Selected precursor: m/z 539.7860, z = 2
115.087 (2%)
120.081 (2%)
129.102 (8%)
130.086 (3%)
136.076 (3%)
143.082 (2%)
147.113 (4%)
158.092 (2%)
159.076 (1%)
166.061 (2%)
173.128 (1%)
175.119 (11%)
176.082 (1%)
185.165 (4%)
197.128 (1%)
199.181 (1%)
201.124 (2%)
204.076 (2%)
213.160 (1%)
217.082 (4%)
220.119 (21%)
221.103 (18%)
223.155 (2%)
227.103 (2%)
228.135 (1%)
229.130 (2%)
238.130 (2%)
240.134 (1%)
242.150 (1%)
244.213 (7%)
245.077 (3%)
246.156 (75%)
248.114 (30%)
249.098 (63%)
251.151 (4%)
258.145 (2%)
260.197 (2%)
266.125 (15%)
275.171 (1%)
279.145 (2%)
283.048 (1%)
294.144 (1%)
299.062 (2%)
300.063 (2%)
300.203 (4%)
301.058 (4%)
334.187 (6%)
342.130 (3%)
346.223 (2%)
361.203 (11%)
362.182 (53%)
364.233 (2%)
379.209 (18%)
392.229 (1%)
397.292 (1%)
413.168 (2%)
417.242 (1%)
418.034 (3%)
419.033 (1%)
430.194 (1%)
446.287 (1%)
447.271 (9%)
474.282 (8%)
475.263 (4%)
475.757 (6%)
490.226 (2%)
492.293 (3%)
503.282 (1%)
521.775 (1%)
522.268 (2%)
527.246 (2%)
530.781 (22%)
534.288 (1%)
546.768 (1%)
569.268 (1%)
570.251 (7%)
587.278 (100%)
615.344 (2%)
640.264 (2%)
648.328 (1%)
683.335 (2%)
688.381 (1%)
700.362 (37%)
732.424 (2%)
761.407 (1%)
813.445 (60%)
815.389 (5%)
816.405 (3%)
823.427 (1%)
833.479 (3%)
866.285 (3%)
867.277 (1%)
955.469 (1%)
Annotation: 158.092 y1-NH3; 175.119 y1; 217.082 int(ED-CO); 223.155 int(HL-CO); 227.103 int(PE); 229.130 y2-NH3; 238.130 a2; 245.077 int(ED); 246.156 y2; 248.114 b2-H2O; 249.098 b2-NH3; 251.151 int(HL); 266.125 b2; 294.144 y5²⁺; 342.130 int(PED); 361.203 b3-H2O; 362.182 b3-NH3; 364.233 int(HLI); 379.209 b3; 413.168 int(PEDA); 474.282 b4-H2O; 475.263 b4-NH3; 475.757 y8²⁺; 490.226 y4; 492.293 b4; 530.781 precursor-H2O²⁺; 569.268 y5-H2O; 570.251 y5-NH3; 587.278 y5; 683.335 y6-NH3; 700.362 y6; 813.445 y7
Candidate: QHLIPEDAR
Conf.: near certain
Modified residues: none
Molecular formula: C46H75N15O15
Theoretical neutral mass: 1077.5567 Da
Error: +0.7 ppm
Matched intensity: 76%
Bond coverage: 7 of 8
Precursor neutral mass: 1077.557 Da

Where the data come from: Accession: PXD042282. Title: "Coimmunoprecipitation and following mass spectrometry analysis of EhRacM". Taxon: Entamoeba histolytica HM-1:IMSS. Sample conditions: strain: HM-1:IMSS; material: trophozoites; genotype: HA-EhRacM overexpression; treatment: DSP crosslinking; medium: BIS medium; extract: anti-HA co-immunoprecipitation eluate. Digested with trypsin. Instrument | Orbitrap Fusion Lumos.